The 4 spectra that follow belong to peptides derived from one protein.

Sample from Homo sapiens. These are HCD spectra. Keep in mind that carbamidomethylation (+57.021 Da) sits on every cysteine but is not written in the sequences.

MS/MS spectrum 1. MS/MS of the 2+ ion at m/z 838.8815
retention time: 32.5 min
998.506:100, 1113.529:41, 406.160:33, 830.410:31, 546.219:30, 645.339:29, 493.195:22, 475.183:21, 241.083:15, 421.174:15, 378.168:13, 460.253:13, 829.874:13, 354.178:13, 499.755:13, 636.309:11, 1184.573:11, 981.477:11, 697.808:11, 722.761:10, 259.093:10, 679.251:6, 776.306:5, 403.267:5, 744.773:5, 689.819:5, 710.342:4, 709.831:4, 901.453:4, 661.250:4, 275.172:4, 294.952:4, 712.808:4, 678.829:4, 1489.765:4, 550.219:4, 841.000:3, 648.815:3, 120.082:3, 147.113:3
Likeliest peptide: (+42.01)-SEFSADPAGQGQGQQK
Match probability: 99%
Matched peaks:
998.506:100 "y10", 1113.529:41 "y11", 406.160:33 "b3", 830.410:31 "y8", 546.219:30 "b5-H2O", 645.339:29 "y6", 493.195:22 "b4", 475.183:21 "b4-H2O", 241.083:15 "b2-H2O", 421.174:15 "int FSAD", 378.168:13 "a3", 460.253:13 "y4", 829.874:13 "precursor-H2O++", 354.178:13 "int PAGQ", 499.755:13 "y10++", 636.309:11 "y13++", 1184.573:11 "y12", 981.477:11 "y10-NH3", 697.808:11 "?", 722.761:10 "?", 259.093:10 "b2", 679.251:6 "b6", 776.306:5 "b7", 403.267:5 "?", 744.773:5 "?", 689.819:5 "?", 710.342:4 "?", 709.831:4 "y14++", 901.453:4 "y9", 661.250:4 "b6-H2O", 275.172:4 "y2", 294.952:4 "?", 712.808:4 "?", 678.829:4 "?", 1489.765:4 "?", 550.219:4 "?", 841.000:3 "?", 648.815:3 "?", 120.082:3 "F immonium", 147.113:3 "y1"

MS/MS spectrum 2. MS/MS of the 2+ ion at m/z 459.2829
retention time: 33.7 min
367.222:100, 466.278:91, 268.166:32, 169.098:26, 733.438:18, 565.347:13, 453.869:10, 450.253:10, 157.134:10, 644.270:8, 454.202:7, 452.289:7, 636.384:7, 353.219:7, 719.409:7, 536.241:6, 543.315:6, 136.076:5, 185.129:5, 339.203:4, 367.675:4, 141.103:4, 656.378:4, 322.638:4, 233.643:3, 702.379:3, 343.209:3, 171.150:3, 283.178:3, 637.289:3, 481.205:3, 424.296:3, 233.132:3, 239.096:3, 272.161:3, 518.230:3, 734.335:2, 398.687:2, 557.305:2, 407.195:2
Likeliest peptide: ALPAVPPPR
Match probability: 98%
Matched peaks:
367.222:100 "y7++", 466.278:91 "y4", 268.166:32 "int PAV", 169.098:26 "int PA", 733.438:18 "y7", 565.347:13 "y5", 453.869:10 "?", 450.253:10 "?", 157.134:10 "a2", 644.270:8 "?", 454.202:7 "?", 452.289:7 "b5", 636.384:7 "y6", 353.219:7 "b4", 719.409:7 "?", 536.241:6 "?", 543.315:6 "?", 136.076:5 "?", 185.129:5 "b2", 339.203:4 "?", 367.675:4 "?", 141.103:4 "int PA-CO", 656.378:4 "?", 322.638:4 "?", 233.643:3 "y4++", 702.379:3 "?", 343.209:3 "?", 171.150:3 "?", 283.178:3 "y5++", 637.289:3 "?", 481.205:3 "?", 424.296:3 "a5", 233.132:3 "?", 239.096:3 "?", 272.161:3 "?", 518.230:3 "?", 734.335:2 "?", 398.687:2 "?", 557.305:2 "?", 407.195:2 "?"

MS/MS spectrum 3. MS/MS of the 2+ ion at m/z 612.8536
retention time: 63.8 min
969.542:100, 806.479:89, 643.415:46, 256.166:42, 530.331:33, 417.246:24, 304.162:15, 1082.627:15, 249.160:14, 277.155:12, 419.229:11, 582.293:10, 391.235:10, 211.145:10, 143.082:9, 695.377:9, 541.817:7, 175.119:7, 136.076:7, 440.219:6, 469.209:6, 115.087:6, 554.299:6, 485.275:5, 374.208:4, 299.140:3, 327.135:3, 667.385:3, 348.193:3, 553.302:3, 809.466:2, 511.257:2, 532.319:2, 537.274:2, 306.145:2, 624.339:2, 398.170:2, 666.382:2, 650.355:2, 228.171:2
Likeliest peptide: AAIYYLLLER
Match probability: 99%
Matched peaks:
969.542:100 "y7", 806.479:89 "y6", 643.415:46 "y5", 256.166:42 "b3", 530.331:33 "y4", 417.246:24 "y3", 304.162:15 "y2", 1082.627:15 "y8", 249.160:14 "int IY-CO", 277.155:12 "int IY", 419.229:11 "b4", 582.293:10 "b5", 391.235:10 "a4", 211.145:10 "?", 143.082:9 "b2", 695.377:9 "b6", 541.817:7 "y8++", 175.119:7 "y1", 136.076:7 "Y immonium", 440.219:6 "int IYY", 469.209:6 "?", 115.087:6 "a2", 554.299:6 "a5", 485.275:5 "y7++", 374.208:4 "?", 299.140:3 "int YY-CO", 327.135:3 "int YY", 667.385:3 "a6", 348.193:3 "int AIY", 553.302:3 "int IYYL", 809.466:2 "?", 511.257:2 "int AIYY", 532.319:2 "?", 537.274:2 "?", 306.145:2 "?", 624.339:2 "?", 398.170:2 "?", 666.382:2 "?", 650.355:2 "?", 228.171:2 "a3"

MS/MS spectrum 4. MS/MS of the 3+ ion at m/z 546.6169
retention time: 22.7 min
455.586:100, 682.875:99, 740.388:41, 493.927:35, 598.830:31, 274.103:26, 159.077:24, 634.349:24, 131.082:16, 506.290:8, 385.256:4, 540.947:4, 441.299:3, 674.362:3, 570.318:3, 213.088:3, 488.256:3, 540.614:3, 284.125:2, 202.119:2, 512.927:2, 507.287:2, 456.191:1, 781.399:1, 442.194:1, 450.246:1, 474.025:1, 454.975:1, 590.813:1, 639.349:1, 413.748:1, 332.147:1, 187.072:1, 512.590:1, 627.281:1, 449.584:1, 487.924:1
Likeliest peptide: SADPAGQGQGQQKPLR
Match probability: 99%
Matched peaks:
455.586:100 "y13+++", 682.875:99 "y13++", 740.388:41 "y14++", 493.927:35 "y14+++", 598.830:31 "y11++", 274.103:26 "b3", 159.077:24 "b2", 634.349:24 "y12++", 131.082:16 "a2", 506.290:8 "y9++", 385.256:4 "y3", 540.947:4 "precursor-NH3+++", 441.299:3 "?", 674.362:3 "y13-NH3++", 570.318:3 "y10++", 213.088:3 "int DP", 488.256:3 "?", 540.614:3 "precursor-H2O+++", 284.125:2 "int ADP", 202.119:2 "?", 512.927:2 "?", 507.287:2 "?", 456.191:1 "?", 781.399:1 "?", 442.194:1 "b5", 450.246:1 "?", 474.025:1 "?", 454.975:1 "?", 590.813:1 "?", 639.349:1 "?", 413.748:1 "y7++", 332.147:1 "?", 187.072:1 "int AD", 512.590:1 "?", 627.281:1 "b7", 449.584:1 "?", 487.924:1 "?"

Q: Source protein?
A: Serine/threonine-protein kinase SIK1 (SIK1, P57059).

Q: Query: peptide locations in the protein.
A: SEFSADPAGQGQGQQK (5-20), SADPAGQGQGQQKPLR (8-23), AAIYYLLLER (335-344), ALPAVPPPR (740-748).

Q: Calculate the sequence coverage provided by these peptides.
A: The protein has 783 residues and they cover 38 of them (5%).